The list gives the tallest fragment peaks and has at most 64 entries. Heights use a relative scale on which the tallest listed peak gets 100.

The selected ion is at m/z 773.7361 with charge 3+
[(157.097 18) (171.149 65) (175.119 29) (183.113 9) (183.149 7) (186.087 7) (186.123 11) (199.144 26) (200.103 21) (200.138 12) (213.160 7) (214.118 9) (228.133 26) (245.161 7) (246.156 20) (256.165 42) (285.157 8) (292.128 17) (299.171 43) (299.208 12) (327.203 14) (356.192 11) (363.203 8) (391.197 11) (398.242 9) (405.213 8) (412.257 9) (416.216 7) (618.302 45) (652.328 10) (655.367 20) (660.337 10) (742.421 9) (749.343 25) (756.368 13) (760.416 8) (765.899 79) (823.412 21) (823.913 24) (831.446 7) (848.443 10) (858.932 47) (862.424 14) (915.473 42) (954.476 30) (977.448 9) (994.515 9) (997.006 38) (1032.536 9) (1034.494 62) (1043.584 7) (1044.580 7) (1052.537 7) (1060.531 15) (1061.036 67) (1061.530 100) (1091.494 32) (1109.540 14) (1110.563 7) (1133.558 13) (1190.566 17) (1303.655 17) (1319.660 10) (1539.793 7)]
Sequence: VVGAYLADARPGPNGPEPVHFR, 0.99
Calculated mass: 2318.1920 Da | Precursor mass error: -2.4 ppm | Intensity explained: 52% | Backbone bonds with an ion: 11 of 21 | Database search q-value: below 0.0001 | Species: Ruegeria pomeroyi | Observed mass: 2318.186 Da | Order not shown by the fragments: A9-R10, P11-E17, P18-F21
Peak assignments: 1061.530 y20++ isotope, 765.899 y14++, 1061.036 y20++, 171.149 a2+, 858.932 y16++, 256.165 b3+, 915.473 y17++, 997.006 y18++, 175.119 y1+, 199.144 b2+, 823.913 b17-H2O++, 823.412 y15++, 655.367 y5+, 1303.655 y12+, 292.128 int GAY, 327.203 b4+, 299.208 a4+, 391.197 int VGAY, 652.328 y12++, 405.213 int GAYL, 1110.563 y21++
Another precursor seems to contribute: GVAQVNDIMPMSQR, charge 2, m/z 773.38; its peaks: 157.097 b2+, 228.133 b3+, 356.192 b4+, 618.302 y5+, 749.343 y6+, 862.424 y7+, 977.448 y8+, 1091.494 y9+, 1190.566 y10+

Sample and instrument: Species in the dataset: Alteromonas macleodii and Ruegeria pomeroyi DSS-3. Sample details: strain: DSS-3; material: cells; medium: glucose + acetate. The digest was prepared with trypsin. Acquisition was done on Orbitrap Fusion.